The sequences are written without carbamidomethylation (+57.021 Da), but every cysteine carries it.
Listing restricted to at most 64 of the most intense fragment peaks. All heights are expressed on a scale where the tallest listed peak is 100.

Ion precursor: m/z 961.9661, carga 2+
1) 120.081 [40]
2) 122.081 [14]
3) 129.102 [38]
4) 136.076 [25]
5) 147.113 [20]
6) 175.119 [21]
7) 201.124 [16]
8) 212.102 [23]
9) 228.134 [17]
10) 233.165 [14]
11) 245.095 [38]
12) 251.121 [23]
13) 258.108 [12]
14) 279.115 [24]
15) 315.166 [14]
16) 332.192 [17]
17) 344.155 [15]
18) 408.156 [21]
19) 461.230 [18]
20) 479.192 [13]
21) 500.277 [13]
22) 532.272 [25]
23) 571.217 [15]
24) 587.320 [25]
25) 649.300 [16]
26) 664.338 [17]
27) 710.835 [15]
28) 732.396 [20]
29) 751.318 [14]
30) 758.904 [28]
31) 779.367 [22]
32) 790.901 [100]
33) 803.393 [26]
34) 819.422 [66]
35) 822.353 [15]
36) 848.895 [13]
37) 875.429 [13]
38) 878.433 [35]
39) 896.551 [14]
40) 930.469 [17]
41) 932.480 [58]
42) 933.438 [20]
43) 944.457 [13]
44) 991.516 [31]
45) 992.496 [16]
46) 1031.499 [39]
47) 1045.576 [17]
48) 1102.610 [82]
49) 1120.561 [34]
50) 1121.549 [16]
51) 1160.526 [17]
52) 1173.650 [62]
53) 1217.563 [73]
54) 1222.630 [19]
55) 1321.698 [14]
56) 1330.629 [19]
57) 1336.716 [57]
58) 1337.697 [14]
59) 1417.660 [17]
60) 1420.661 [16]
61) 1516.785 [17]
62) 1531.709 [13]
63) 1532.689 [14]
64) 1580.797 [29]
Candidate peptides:
#1 FMLNSLGEVESESPVER | 99%
Formula: C82H131N21O30S; Bond coverage: 11 of 16; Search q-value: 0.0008
Peak identities:
y11: 1217.563
imm. F: 120.081
y9: 1031.499
y7: 803.393
y5: 587.320
b2: 279.115
a2: 251.121
y1: 175.119
y12: 1330.629
y13: 1417.660
y10: 1160.526
int. LNS: 315.166
y14: 1531.709
y4: 500.277
Another precursor seems to contribute: GTANPM(ox)YAGLISSLAENAK [z=2] - y1 147.113, y3 332.192, b4 344.155, y4 461.230, y5 532.272, y8 819.422, y11 1102.610, y12 1173.650, y15 1580.797

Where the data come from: Digest: trypsin. Dissociation method: HCD.